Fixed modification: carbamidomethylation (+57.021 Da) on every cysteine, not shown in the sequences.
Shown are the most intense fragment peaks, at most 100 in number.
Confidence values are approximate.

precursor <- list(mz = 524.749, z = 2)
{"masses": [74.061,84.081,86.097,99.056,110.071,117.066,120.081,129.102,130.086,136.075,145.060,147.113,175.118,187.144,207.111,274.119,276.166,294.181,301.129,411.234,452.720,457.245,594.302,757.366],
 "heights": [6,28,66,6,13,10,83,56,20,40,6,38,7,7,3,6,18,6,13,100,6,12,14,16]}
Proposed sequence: GSFYHYFK (confident)
Modified residues: none | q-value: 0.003 | From protein: Transcriptional regulator, TetR family (PP_2475, Q88K18) | Position in protein: 42-49 | Species: Pseudomonas putida | Order taken from the database: G1-S2
Peaks accounted for: imm. K-NH3 84.081, imm. H 110.071, a2 117.066, imm. F 120.081, y1-H2O 129.102, y1-NH3 130.086, imm. Y 136.075, b2 145.060, y1 147.113, b3-H2O 274.119, y2 294.181, int(YH) 301.129, y6++ 452.720, y3 457.245, y4 594.302, y5 757.366

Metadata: The sample was sourced from Pseudomonas putida KT2440. Recorded for this sample: strain: PaW85 (KT2440 isogenic); material: whole cells; genotype: wild type; medium: M9 glucose + casamino acids; time: mid-log phase. Digestion was done with trypsin. MS used: LTQ Orbitrap XL.